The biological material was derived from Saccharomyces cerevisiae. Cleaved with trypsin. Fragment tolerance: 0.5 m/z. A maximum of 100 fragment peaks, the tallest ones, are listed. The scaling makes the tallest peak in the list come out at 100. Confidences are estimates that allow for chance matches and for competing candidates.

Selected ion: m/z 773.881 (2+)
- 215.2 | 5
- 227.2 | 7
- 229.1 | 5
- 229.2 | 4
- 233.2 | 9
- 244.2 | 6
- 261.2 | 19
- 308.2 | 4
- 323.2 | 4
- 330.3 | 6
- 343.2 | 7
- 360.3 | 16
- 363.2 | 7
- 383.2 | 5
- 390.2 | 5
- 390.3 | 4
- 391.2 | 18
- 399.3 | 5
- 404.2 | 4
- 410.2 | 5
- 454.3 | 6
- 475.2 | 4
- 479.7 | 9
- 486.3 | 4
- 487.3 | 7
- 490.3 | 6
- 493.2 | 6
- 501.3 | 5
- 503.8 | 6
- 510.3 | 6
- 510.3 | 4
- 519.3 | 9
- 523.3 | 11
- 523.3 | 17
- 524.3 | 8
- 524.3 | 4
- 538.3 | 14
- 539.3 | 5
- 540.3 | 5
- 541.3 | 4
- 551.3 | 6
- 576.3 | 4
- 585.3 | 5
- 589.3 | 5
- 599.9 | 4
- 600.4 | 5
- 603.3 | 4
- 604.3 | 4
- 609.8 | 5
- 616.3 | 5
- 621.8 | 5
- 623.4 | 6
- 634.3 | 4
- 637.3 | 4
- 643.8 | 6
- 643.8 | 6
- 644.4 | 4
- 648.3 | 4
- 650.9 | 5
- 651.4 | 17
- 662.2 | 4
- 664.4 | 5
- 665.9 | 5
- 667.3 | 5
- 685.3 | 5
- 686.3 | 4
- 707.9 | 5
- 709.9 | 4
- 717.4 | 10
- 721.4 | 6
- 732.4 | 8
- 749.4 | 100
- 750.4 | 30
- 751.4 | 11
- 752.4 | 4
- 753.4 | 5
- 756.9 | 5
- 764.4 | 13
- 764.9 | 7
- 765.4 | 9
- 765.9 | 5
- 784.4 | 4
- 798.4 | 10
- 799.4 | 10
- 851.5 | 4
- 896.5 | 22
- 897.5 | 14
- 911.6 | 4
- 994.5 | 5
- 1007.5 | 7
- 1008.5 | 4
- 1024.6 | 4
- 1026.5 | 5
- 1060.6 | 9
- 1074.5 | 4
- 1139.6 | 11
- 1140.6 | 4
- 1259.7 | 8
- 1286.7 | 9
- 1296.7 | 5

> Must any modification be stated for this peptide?
No reportable modification.

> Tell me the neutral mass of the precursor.
1545.747 Da, from (m/z − 1.00728) × 2.

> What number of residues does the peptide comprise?
A total of 12 residues.

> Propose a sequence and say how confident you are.
#1 LFFDQFPEYVNK	high

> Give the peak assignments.
a2 233.2
y2 or b2 261.2
y3-NH3 343.2
y3 360.3
b3-H2O 390.2
b3-NH3 391.2
b4 or y4 523.3
a5 623.4
b5 651.4
y11^2 717.4
y6-NH3 732.4
y6 749.4
y6+i 750.4
b6 798.4
y7 896.5
y7+i 897.5
y9 1139.6
y9+i 1140.6
y10 or b10 1286.7

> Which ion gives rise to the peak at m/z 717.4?
The signal at m/z 717.4 is annotated y11^2: the last 11 residues (FFDQFPEYVNK), charge 2+.

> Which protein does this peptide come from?
Carboxypeptidase Y (PRC1, P00729), residues 236 to 247.

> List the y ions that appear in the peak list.
y3, y6, y7, y9 and y11.